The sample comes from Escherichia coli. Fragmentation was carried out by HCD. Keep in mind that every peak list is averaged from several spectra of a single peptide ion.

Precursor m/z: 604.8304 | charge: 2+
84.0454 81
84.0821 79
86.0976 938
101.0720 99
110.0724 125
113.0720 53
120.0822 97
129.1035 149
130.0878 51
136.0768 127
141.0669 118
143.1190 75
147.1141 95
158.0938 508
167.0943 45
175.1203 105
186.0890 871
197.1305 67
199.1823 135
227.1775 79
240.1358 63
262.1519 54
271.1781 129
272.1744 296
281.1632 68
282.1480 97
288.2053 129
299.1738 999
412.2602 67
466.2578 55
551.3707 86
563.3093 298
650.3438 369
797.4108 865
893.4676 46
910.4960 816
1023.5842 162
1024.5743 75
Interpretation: NAIIFSPH(cam)PR
Certainty: confident
Close rivals: none close
Modifications: carbamidomethylation on H8
Chemical formula: C55H85N17O14
Monoisotopic mass: 1207.6462 Da
Bond coverage: 8 of 9
Order not shown by the fragments: N1-A2
Assigned peaks: 299.1738 = b3, 86.0976 = imm(L/I), 186.0890 = b2, 797.4108 = y6, 910.4960 = y7, 158.0938 = a2, 650.3438 = y5, 563.3093 = y4, 272.1744 = y2, 1023.5842 = y8, 199.1823 = internal-II-28, 271.1781 = a3, 110.0724 = imm(H), 175.1203 = y1, 120.0822 = imm(F), 282.1480 = b3-17, 227.1775 = internal-II, 1024.5743 = y8 isotope, 281.1632 = b3-18, 412.2602 = b4, 466.2578 = y3, 893.4676 = y7-17